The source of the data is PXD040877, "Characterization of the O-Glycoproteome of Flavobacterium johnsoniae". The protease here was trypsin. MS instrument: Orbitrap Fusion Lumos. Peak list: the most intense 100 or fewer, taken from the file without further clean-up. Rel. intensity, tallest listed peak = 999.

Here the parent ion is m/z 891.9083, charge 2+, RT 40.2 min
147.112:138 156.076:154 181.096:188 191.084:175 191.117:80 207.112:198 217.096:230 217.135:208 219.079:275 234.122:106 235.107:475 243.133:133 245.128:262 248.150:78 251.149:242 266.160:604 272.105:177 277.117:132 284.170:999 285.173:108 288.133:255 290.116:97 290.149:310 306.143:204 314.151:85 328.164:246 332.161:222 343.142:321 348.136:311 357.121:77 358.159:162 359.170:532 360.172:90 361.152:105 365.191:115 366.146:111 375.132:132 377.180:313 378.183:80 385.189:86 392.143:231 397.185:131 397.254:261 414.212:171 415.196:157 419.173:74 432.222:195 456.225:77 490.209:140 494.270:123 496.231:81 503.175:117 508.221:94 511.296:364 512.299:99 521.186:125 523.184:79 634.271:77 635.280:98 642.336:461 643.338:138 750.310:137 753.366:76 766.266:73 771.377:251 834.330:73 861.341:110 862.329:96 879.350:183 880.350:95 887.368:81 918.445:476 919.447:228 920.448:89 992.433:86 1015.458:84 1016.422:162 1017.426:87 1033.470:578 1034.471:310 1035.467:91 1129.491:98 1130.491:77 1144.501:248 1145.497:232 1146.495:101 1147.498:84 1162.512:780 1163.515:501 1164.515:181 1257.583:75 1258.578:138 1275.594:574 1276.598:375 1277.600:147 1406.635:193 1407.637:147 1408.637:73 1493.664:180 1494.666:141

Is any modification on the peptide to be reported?
Negative.

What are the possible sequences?
AAFSMLEDFEMNLHK [very high]

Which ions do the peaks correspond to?
y1 147.112
int. SM-28 191.084
int. FS-28 207.112
int. FS-18 217.096
int. ML-28 217.135
int. SM 219.079
int. FS 235.107
int. LE 243.133
int. ML 245.128
int. LH 251.149
y2-18 266.160
int. FE 277.117
y2 284.170
y2+i 285.173
int. AFS-18 288.133
b3 290.149
int. AFS 306.143
int. SML-18 314.151
int. SML 332.161
int. FSM-18 348.136
int. EMN-18 357.121
int. LED 358.159
b4-18 359.170
b4-18+i 360.172
int. NLH 365.191
int. FSM 366.146
int. EMN 375.132
b4 377.180
b4+i 378.183
int. EDF 392.143
y3 397.254
b5-18 490.209
y4-17 494.270
int. MNLH 496.231
b5 508.221
y4 511.296
y4+i 512.299
int. EDFE 521.186
int. DFEM 523.184
y5 642.336
y5+i 643.338
y6-18 753.366
y6 771.377
y7 918.445
y7+i 919.447
y7+2i 920.448
y8-18 1015.458
y8 1033.470
y8+i 1034.471
y8+2i 1035.467
y9-18 1144.501
y9-18+i 1145.497
y9-18+2i 1146.495
y9-18+3i 1147.498
y9 1162.512
y9+i 1163.515
y9+2i 1164.515
y10-18 1257.583
y10-17 1258.578
y10 1275.594
y10+i 1276.598
y10+2i 1277.600
y11 1406.635
y11+i 1407.637
y11+2i 1408.637
y12 1493.664
y12+i 1494.666